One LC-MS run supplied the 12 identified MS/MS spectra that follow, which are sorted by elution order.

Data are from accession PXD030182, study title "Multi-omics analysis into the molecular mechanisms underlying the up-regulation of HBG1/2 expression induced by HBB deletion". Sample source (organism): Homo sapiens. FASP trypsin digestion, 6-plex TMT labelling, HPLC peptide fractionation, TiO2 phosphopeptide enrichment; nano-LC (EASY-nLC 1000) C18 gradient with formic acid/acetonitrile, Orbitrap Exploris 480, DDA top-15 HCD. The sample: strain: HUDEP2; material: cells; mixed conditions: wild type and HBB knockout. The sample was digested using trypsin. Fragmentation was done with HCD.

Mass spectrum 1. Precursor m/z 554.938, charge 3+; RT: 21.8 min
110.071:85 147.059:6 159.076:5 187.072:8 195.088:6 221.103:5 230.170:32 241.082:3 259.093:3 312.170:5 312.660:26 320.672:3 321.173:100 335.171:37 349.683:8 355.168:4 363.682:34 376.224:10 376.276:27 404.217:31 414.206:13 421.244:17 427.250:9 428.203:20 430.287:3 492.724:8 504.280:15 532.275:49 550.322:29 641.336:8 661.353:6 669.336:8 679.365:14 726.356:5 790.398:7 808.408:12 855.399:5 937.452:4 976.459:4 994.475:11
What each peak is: 376.276: y1, 550.322: y2, 679.365: y3, 808.408: y4, 937.452: y5, 994.475: y6, 404.217: b1, 532.275: b2, 669.336: b3, 335.171: b3^2, 726.356: b4, 363.682: b4^2, 855.399: b5, 428.203: b5^2, 492.724: b6^2, 661.353: y3-H2O, 790.398: y4-H2O, 976.459: y6-H2O, 355.168: b4-NH3^2, 376.224: a1, 504.280: a2, 641.336: a3, 159.076: internal GE-CO, 187.072: internal GE, 195.088: internal HG, 241.082: internal EE-H2O, 259.093: internal EE, 110.071: immonium H, 230.170: intact tag
Sequence: [+229.1629]-C[+71.0371]QHGEEEC[+71.0371]K[+229.1629], highly likely
Protein: Gamma-interferon-inducible lysosomal thiol reductase (IFI30, P13284)
Taxon: Homo sapiens
Measured neutral mass: 1661.792 Da

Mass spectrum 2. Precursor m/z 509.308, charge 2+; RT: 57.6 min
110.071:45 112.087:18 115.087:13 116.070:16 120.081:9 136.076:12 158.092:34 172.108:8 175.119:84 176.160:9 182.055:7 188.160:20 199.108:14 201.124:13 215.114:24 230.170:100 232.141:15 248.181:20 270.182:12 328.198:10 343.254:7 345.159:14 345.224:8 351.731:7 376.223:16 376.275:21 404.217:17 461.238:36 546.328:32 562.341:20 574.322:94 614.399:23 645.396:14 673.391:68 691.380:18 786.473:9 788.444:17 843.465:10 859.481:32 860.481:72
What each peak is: 175.119: y1, 232.141: y2, 345.224: y3, 614.399: y6, 404.217: b1, 461.238: b2, 574.322: b3, 673.391: b4, 786.473: b5, 158.092: y1-NH3, 215.114: y2-NH3, 328.198: y3-NH3, 376.223: a1, 546.328: a3, 645.396: a4, 270.182: internal GLV, 112.087: immonium R-NH3, 230.170: intact tag
Sequence: [+229.1629]-C[+71.0371]GLVIGR, highly likely
Protein: Far upstream element-binding protein 2 (KHSRP, Q92945)
Taxon: Homo sapiens
Measured neutral mass: 1016.601 Da

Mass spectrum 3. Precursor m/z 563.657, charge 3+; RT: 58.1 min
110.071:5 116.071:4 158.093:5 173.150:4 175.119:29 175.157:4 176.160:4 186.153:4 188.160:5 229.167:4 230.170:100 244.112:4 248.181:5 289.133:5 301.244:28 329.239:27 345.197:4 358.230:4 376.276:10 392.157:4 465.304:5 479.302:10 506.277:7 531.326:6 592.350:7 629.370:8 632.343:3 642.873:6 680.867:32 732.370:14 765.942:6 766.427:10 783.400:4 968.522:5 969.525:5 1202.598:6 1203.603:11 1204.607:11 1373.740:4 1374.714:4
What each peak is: 175.119: y1, 506.277: y4, 732.370: y6, 632.343: y8^2, 680.867: y9^2, 329.239: b1, 479.302: b4^2, 592.350: b6^2, 642.873: b7^2, 158.093: y1-NH3, 289.133: y2-NH3, 301.244: a1, 230.170: intact tag
Sequence: [+229.1629]-VPC[+71.0371]K[+229.1629]PETVMR, highly likely
Protein: Serine beta-lactamase-like protein LACTB, mitochondrial (LACTB, P83111)
Taxon: Homo sapiens
Measured neutral mass: 1687.949 Da

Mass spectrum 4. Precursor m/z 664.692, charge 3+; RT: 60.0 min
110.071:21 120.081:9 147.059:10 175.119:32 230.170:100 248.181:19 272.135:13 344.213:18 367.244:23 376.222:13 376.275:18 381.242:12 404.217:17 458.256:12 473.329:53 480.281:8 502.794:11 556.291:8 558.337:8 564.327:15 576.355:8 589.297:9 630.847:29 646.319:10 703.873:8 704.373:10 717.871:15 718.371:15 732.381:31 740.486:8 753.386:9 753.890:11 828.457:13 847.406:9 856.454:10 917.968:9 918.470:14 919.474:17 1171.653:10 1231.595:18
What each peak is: 175.119: y1, 558.337: y5, 732.381: y6, 847.406: y7, 1231.595: y10, 404.217: b1, 381.242: b2^2, 630.847: b6^2, 717.871: b7^2, 753.386: b8^2, 272.135: y2-NH3, 564.327: b5-H2O^2, 376.222: a1, 230.170: intact tag, 718.371: b7^2 iso1, 753.890: b8^2 iso1
Sequence: [+229.1629]-C[+71.0371]K[+229.1629]PC[+71.0371]LDC[+71.0371]AVVNR, highly likely
Protein: Tumor necrosis factor receptor superfamily member 19 (TNFRSF19, Q9NS68)
Taxon: Homo sapiens
Measured neutral mass: 1991.054 Da
Further peaks fit a co-eluting peptide: (tmt)-NNMGPIPK(tmt), charge 2, m/z 664.89; its peaks: 376.275: y1, 458.256: b2, 473.329: y2, 589.297: b3, 646.319: b4, 740.486: y5, 856.454: b6

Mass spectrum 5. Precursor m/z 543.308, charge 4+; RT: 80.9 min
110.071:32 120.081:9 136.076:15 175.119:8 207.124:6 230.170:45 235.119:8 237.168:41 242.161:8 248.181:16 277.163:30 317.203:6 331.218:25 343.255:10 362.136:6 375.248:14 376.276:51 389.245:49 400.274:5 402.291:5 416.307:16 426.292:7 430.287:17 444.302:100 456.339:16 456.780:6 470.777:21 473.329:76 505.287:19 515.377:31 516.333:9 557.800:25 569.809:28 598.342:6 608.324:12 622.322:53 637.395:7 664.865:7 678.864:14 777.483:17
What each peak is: 376.276: y1, 473.329: y2, 237.168: y2^2, 331.218: b1, 444.302: b2, 777.483: b5, 389.245: b5^2, 470.777: b6^2, 557.800: b7^2, 622.322: b8^2, 678.864: b9^2, 426.292: b2-H2O, 416.307: a2, 515.377: a3, 207.124: internal PH-CO, 235.119: internal PH, 110.071: immonium H, 136.076: immonium Y, 230.170: intact tag
Sequence: [+229.1629]-TLVPHYC[+71.0371]ELVGANPK[+229.1629], highly likely
Protein: N-terminal kinase-like protein (SCYL1, Q96KG9)
Taxon: Homo sapiens
Measured neutral mass: 2169.203 Da

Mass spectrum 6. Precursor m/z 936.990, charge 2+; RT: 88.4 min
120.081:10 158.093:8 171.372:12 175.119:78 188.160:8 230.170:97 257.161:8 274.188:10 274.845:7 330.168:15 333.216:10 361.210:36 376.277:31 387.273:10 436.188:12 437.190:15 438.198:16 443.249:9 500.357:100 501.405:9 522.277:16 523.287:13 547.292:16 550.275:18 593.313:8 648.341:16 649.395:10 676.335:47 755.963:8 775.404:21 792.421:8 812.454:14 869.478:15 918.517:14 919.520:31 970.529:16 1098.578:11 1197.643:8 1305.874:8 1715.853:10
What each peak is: 376.277: y1, 649.395: y3, 812.454: y4, 869.478: y5, 970.529: y6, 1098.578: y7, 1197.643: y8, 361.210: b1, 547.292: b2, 676.335: b3, 775.404: b4, 333.216: a1, 648.341: a3, 437.190: internal YC[+71.0371]V, 230.170: intact tag
Sequence: [+229.1629]-MWEVQTGYC[+71.0371]VK[+229.1629], highly likely
Protein: Platelet-activating factor acetylhydrolase IB subunit beta (PAFAH1B1, P43034)
Taxon: Homo sapiens
Measured neutral mass: 1871.965 Da

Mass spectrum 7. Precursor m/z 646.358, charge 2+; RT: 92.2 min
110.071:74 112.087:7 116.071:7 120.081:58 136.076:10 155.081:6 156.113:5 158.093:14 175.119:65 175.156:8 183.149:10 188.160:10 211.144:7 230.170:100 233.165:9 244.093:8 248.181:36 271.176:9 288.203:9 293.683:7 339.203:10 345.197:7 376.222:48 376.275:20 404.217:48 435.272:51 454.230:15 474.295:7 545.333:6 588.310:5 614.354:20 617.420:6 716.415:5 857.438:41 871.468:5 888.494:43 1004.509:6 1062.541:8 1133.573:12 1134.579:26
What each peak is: 175.119: y1, 288.203: y2, 435.272: y3, 888.494: y7, 404.217: b1, 614.354: b3, 857.438: b5, 1004.509: b6, 158.093: y1-NH3, 271.176: y2-NH3, 871.468: y7-NH3, 376.222: a1, 183.149: internal PL-CO, 211.144: internal PL, 244.093: internal QD, 339.203: internal PLQ, 454.230: internal PLQD, 112.087: immonium R-NH3, 120.081: immonium F, 230.170: intact tag
Sequence: [+229.1629]-C[+71.0371]PLQDFLR, highly likely
Protein: Lysosomal acid phosphatase (ACP2, P11117)
Taxon: Homo sapiens
Measured neutral mass: 1290.701 Da

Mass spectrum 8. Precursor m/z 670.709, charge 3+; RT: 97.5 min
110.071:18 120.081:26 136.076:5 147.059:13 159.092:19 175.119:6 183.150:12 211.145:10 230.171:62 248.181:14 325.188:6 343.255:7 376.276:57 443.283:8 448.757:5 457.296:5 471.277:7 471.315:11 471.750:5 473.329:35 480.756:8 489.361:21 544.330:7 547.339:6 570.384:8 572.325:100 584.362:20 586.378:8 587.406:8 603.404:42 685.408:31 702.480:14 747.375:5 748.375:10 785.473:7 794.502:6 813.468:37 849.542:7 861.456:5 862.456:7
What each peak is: 376.276: y1, 489.361: y2, 603.404: y3, 849.542: y5, 343.255: b1, 457.296: b2, 572.325: b3, 685.408: b4, 813.468: b5, 586.378: y3-NH3, 544.330: a3, 785.473: a5, 120.081: immonium F, 230.171: intact tag
Sequence: (tmt)-LNDLQM(ox)SNFVNLK(tmt), almost certain
PTMs: a TMT 6/10/11-plex tag on the N-terminus, oxidation on M6 and a TMT 6/10/11-plex tag on K13
Molecular formula: C83[13C]8H150N20[15N]2O26S
Bonds covered: 9 of 12
Protein: Probable ATP-dependent RNA helicase DDX43 (DDX43, Q9NXZ2)
Taxon: Homo sapiens
Measured neutral mass: 2009.105 Da
Stretches of unproven order: M6-N8, F9-V10

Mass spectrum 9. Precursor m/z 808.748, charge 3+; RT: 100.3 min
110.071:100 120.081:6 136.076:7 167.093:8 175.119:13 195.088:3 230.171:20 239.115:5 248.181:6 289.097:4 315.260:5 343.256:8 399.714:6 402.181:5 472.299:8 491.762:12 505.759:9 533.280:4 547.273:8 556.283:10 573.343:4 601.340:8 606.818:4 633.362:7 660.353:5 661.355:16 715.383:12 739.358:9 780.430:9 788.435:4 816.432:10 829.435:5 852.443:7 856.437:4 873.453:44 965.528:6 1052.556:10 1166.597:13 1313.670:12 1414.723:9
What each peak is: 175.119: y1, 739.358: y5, 852.443: y6, 965.528: y7, 1052.556: y8, 1166.597: y9, 1313.670: y10, 1414.723: y11, 343.256: b1, 472.299: b2, 601.340: b3, 715.383: b4, 816.432: b5, 873.453: b6, 505.759: b7^2, 556.283: b8^2, 547.273: b8-H2O^2, 315.260: a1, 573.343: a3, 788.435: a5, 167.093: internal GH-CO, 195.088: internal GH, 239.115: internal HT, 289.097: internal C[+71.0371]N, 402.181: internal LC[+71.0371]N, 110.071: immonium H, 120.081: immonium F, 136.076: immonium Y, 230.171: intact tag
Sequence: [+229.1629]-IEENTGHTFNSLLC[+71.0371]NLYR, highly likely
Protein: Alpha-ketoglutarate-dependent dioxygenase alkB homolog 3 (ALKBH3, Q96Q83)
Taxon: Homo sapiens
Measured neutral mass: 2423.222 Da

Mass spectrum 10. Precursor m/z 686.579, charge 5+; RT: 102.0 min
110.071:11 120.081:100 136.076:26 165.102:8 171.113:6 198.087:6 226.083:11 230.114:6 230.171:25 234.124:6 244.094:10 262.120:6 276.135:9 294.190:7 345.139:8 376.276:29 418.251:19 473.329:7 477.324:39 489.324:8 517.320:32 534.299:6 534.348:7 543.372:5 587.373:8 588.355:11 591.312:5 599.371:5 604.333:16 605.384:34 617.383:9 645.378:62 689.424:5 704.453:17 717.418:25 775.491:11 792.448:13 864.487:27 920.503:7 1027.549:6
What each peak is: 376.276: y1, 477.324: y2, 605.384: y3, 704.453: y4, 775.491: y5, 418.251: b2, 517.320: b3, 645.378: b4, 792.448: b5, 920.503: b6, 587.373: y3-H2O, 588.355: y3-NH3, 294.190: y3-H2O^2, 489.324: a3, 617.383: a4, 171.113: internal AV, 230.114: internal QT, 234.124: internal NF-CO, 262.120: internal NF, 276.135: internal QF, 110.071: immonium H, 120.081: immonium F, 230.171: intact tag
Sequence: (tmt)-TSVQFQNFSPTVVHPGDLQTQLAVQTK(tmt), highly likely
PTMs: a TMT 6/10/11-plex tag on the N-terminus and a TMT 6/10/11-plex tag on K27
Molecular formula: C148[13C]8H248N38[15N]2O46
Bonds covered: 10 of 26
Protein: AP-2 complex subunit alpha-1 (AP2A1, O95782)
Taxon: Homo sapiens
Measured neutral mass: 3427.859 Da
Stretches of unproven order: T1-S2, N7-L22

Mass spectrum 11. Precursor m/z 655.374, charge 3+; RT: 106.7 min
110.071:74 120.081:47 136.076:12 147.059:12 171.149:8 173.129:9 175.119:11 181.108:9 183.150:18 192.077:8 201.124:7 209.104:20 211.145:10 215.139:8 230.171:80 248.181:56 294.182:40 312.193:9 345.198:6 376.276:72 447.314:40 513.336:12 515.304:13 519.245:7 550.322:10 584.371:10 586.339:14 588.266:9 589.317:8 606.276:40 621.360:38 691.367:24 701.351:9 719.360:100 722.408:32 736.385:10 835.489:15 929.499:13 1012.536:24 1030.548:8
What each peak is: 376.276: y1, 447.314: y2, 621.360: y3, 722.408: y4, 835.489: y5, 345.198: b1, 519.245: b2, 606.276: b3, 719.360: b4, 929.499: b6, 1030.548: b7, 588.266: b3-H2O, 701.351: b4-H2O, 1012.536: b7-H2O, 691.367: a4, 173.129: internal SL-CO, 183.150: internal LP-CO, 201.124: internal SL, 211.145: internal LP, 215.139: internal LT, 294.182: internal PLT-H2O, 312.193: internal PLT, 230.171: intact tag
Sequence: [+229.1629]-DC[+71.0371]SLPLTVLTC[+71.0371]AK[+229.1629], highly likely
Protein: Cytosolic carboxypeptidase 1 (AGTPBP1, Q9UPW5)
Taxon: Homo sapiens
Measured neutral mass: 1963.100 Da

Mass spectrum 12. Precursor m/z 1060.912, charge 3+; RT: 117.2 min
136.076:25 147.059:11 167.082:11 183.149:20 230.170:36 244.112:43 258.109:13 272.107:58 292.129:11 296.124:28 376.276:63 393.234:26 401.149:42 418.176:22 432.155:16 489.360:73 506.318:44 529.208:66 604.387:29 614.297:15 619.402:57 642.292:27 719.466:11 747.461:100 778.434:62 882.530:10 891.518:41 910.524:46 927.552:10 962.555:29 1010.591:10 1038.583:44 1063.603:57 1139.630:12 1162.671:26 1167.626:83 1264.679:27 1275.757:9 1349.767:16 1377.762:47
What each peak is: 376.276: y1, 489.360: y2, 604.387: y3, 778.434: y4, 891.518: y5, 962.555: y6, 1063.603: y7, 1162.671: y8, 1275.757: y9, 393.234: b1, 506.318: b2, 619.402: b3, 747.461: b4, 910.524: b5, 1038.583: b6, 1167.626: b7, 1264.679: b8, 1377.762: b9, 719.466: a4, 882.530: a5, 1010.591: a6, 1139.630: a7, 1349.767: a9, 244.112: internal PC[+71.0371]-CO, 258.109: internal QE, 272.107: internal PC[+71.0371], 292.129: internal QY, 401.149: internal PC[+71.0371]E, 432.155: internal C[+71.0371]EQ, 529.208: internal PC[+71.0371]EQ, 642.292: internal PC[+71.0371]EQL, 136.076: immonium Y, 230.170: intact tag
Sequence: [+229.1629]-YLLQYQEPIPC[+71.0371]EQLVTALC[+71.0371]DIK[+229.1629], highly likely
Protein: Proteasome subunit alpha type-4 (PSMA4, P25789)
Taxon: Homo sapiens
Measured neutral mass: 3179.714 Da